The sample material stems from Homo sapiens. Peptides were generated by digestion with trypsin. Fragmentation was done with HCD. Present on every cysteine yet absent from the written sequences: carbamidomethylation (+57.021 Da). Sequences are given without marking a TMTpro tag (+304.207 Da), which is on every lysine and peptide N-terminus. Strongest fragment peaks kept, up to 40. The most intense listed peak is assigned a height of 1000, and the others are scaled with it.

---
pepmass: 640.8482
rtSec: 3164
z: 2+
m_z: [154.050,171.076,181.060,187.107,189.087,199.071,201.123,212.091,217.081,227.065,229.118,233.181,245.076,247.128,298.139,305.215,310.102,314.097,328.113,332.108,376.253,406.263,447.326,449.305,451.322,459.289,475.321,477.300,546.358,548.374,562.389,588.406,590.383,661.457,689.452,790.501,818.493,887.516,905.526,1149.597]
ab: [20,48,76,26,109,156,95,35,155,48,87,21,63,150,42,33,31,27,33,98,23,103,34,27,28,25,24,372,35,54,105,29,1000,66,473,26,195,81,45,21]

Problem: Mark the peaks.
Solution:
y2 +DL: 247.128
b1 +T: 406.263
b2 +A: 477.300
b3 +L: 590.383
b4 +V: 689.452
b5 +E: 818.493
b6 +S: 905.526
b8 +ED: 1149.597
y2-H2O: 229.118
b2-H2O: 459.289
b6-H2O: 887.516
a2: 449.305
a3: 562.389
a4: 661.457
a5: 790.501
int ES-CO: 189.087
int ES-H2O: 199.071
int ES: 217.081
int ED-H2O: 227.065
int ED: 245.076
int SED-H2O: 314.097
int SED: 332.108
tag ion: 305.215

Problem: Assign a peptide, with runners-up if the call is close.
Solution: TALVESEDL
How sure: 0.99
Close rivals: none close